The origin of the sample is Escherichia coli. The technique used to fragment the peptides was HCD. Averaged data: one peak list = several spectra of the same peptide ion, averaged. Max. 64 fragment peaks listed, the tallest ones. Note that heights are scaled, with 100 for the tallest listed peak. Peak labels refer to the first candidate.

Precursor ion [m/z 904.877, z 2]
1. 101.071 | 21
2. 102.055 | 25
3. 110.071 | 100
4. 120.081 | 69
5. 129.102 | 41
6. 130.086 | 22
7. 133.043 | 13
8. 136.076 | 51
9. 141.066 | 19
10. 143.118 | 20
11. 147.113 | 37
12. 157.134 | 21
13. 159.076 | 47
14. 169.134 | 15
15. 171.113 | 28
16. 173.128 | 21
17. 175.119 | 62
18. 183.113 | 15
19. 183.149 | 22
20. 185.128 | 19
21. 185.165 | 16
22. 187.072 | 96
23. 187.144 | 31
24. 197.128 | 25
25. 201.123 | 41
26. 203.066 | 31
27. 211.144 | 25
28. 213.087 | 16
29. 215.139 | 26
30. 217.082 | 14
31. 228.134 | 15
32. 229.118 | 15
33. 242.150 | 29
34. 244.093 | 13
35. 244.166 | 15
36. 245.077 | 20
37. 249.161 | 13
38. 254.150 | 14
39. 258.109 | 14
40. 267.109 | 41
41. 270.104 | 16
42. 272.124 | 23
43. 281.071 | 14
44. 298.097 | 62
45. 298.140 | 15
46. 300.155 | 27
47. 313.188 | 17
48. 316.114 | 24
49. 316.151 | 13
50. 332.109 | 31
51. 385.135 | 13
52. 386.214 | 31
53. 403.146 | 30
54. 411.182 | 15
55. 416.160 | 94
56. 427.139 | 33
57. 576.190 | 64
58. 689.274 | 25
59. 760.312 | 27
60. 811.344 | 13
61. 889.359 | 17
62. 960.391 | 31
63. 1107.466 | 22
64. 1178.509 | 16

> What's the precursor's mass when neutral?
Subtract 1.00728 from the m/z and multiply the result by 2: 1807.739 Da.

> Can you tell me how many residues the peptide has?
Length: 16 residues.

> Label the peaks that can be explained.
102.055: E immonium | 110.071: H immonium | 120.081: F immonium | 133.043: C(cam) immonium | 159.076: a2 | 187.072: b2 | 272.124: internal AEA | 298.140: internal ISD-H2O | 300.155: b3 | 316.114: internal DEA | 316.151: internal ISD | 332.109: internal SDE | 403.146: internal SDEA | 411.182: internal LC[+57.0215]H | 416.160: y3 | 427.139: internal C[+57.0215]HE | 576.190: y4 | 689.274: y5 | 760.312: y6 | 889.359: y7 | 960.391: y8 | 1107.466: y9

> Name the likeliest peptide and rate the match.
GEISDEAFAEALC[+57.0215]HEM [confident]